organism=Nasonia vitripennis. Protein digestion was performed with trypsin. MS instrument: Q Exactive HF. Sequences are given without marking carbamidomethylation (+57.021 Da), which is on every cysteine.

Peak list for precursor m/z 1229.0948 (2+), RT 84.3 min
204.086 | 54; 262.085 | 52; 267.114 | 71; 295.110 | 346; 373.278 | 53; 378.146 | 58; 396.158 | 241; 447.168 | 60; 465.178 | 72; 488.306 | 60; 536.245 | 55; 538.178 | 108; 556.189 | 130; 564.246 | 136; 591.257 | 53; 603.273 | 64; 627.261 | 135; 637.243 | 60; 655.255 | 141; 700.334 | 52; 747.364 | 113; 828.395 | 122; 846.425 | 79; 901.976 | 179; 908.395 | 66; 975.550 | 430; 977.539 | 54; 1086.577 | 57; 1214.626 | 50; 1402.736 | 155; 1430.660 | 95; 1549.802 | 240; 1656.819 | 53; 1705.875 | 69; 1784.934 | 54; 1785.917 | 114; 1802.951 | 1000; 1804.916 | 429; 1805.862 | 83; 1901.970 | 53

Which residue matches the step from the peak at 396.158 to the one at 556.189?
The peaks are 160.031 apart, matching cysteine (C) with carbamidomethylation with residue mass 160.031.

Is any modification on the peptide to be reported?
Yes, oxidation on M1.

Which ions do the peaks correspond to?
262.085: int. TC, 267.114: a2, 295.110: b2, 373.278: y3, 378.146: b3-H2O, 396.158: b3, 488.306: y4, 538.178: b4-H2O, 556.189: b4, 591.257: b5-CH4SO, 603.273: int. PNYLD, 627.261: a5, 637.243: b5-H2O, 655.255: b5, 901.976: y16++, 908.395: b8, 975.550: y8, 1086.577: y9-NH3, 1214.626: y10-NH3, 1402.736: y12, 1549.802: y13, 1705.875: y15, 1784.934: y16-H2O, 1785.917: y16-NH3, 1802.951: y16

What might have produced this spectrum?
M[+15.9949]FTCVPGVFGNQQPNYLDLIK (prob. 0.90)

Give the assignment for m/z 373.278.
The ion at m/z 373.278 is y3, corresponding to the last 3 residues (LIK), charge 1+.